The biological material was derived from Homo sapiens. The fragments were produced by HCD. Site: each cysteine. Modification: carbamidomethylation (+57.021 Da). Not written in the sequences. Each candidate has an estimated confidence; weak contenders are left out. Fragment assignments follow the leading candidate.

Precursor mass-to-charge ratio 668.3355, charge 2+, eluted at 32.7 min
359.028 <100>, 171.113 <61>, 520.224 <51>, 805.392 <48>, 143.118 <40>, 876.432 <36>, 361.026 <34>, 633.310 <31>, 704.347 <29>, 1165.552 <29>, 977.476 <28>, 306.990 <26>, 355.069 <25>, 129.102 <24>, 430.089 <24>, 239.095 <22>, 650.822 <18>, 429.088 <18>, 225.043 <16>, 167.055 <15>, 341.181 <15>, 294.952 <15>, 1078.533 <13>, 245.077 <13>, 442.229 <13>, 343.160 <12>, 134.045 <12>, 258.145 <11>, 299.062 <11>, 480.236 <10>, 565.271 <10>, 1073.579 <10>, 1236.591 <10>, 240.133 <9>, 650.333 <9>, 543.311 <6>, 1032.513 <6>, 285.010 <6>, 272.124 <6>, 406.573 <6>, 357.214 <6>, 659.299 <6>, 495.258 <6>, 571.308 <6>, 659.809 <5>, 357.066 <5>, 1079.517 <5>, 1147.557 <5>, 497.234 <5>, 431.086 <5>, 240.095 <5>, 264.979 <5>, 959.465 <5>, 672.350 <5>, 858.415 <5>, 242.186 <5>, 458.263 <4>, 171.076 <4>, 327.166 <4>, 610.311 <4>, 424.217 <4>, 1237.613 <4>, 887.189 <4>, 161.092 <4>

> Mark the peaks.
y1 +D = 134.045, y4 +KEE = 520.224, y5 +L = 633.310, y6 +A = 704.347, y7 +T = 805.392, y8 +A = 876.432, y9 +T = 977.476, y10 +T = 1078.533, y11 +S = 1165.552, y12 +A = 1236.591, b2 +VA = 171.113, b3 +S = 258.145, b11 = 1073.579, y2-H2O = 245.077, y8-H2O = 858.415, y9-H2O = 959.465, y9-H2O++ = 480.236, y11-H2O = 1147.557, b3-H2O = 240.133, b4-H2O = 341.181, b5-H2O = 442.229, a2 = 143.118, internal LK = 242.186, internal ATAL = 357.214

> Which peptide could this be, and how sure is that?
VASTTATALKEED - almost certain

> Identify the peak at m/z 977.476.
Identity of m/z 977.476: y9 - the last 9 residues (TATALKEED), charge 1+.